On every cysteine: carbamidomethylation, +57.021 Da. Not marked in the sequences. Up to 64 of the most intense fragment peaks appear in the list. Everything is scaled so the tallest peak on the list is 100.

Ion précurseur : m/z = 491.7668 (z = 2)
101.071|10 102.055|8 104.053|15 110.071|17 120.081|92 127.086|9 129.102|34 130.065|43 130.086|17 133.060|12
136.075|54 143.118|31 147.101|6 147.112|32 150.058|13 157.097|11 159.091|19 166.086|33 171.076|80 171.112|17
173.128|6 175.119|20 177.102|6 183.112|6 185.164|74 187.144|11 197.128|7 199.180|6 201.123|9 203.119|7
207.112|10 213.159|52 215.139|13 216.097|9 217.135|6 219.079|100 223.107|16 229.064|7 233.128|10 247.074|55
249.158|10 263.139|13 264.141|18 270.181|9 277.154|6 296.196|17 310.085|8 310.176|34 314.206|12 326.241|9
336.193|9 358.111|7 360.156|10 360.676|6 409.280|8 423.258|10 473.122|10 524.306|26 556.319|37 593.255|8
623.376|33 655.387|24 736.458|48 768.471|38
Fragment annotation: y1 = 147.112; y2 = 310.176; y3 = 423.258; y4 = 524.306; y5 = 623.376; y6 = 736.458; b2 = 247.074; b3 = 360.156; y1-H2O = 129.102; y1-NH3 = 130.086; b2-H2O = 229.064; a2 = 219.079; internal-LVT-H2O = 296.196; internal-LVT = 314.206; Imm-M = 104.053; Imm-Y = 136.075
Interpretation: DMLVTLYK, 0.99
Modifications: none
Error: -1.5 ppm
Intensity explained: 36%
Bonds covered: 6 of 7
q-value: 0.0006
Order not shown by the fragments: D1-M2
Likely co-fragmented peptide: LVLVGNPLR [z=2] - y1 = 175.119; b2 = 213.159; b3 = 326.241; y5 = 556.319; y6 = 655.387; y7 = 768.471

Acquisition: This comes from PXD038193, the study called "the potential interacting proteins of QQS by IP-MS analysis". The material is from Arabidopsis thaliana. Conditions of this sample: material: anthers; time: flower stage 12-15; genotype: QQS overexpression (35S:QQS-GFP); extract: anti-GFP immunoprecipitation. Cleavage enzyme: trypsin. Fragment spectra were generated by HCD and measured on LTQ.